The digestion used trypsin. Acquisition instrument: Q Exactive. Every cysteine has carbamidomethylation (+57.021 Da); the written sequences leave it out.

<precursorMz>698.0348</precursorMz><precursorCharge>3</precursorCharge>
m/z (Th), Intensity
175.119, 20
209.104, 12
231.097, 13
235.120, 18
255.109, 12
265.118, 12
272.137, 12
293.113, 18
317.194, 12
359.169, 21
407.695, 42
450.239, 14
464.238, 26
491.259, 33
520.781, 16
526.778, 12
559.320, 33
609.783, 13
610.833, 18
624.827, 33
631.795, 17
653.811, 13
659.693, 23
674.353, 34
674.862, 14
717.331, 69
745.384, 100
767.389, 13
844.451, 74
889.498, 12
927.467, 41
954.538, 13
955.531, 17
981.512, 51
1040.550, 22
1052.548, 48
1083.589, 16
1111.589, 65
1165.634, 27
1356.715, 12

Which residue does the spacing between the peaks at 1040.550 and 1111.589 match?
Observed 71.039, residue mass 71.037, matched to alanine (A).

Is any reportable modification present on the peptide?
No modification to report.

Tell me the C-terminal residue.
Arginine, i.e. R.

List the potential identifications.
* DRPSFNPLIAHVADLEAAR, probability 99%

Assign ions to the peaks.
{"175.119": "y1", "317.194": "y3", "559.320": "y5", "674.353": "y6", "745.384": "y7", "844.451": "y8", "981.512": "y9", "491.259": "y9 2+", "1052.548": "y10", "526.778": "y10 2+", "1165.634": "y11", "659.693": "y18 3+", "272.137": "b2", "717.331": "b6", "359.169": "b6 2+", "407.695": "b7 2+", "927.467": "b8", "464.238": "b8 2+", "1040.550": "b9", "520.781": "b9 2+", "1111.589": "b10", "624.827": "b11 2+", "767.389": "b14 2+", "255.109": "b2-NH3", "1083.589": "a10", "209.104": "int(AH)"}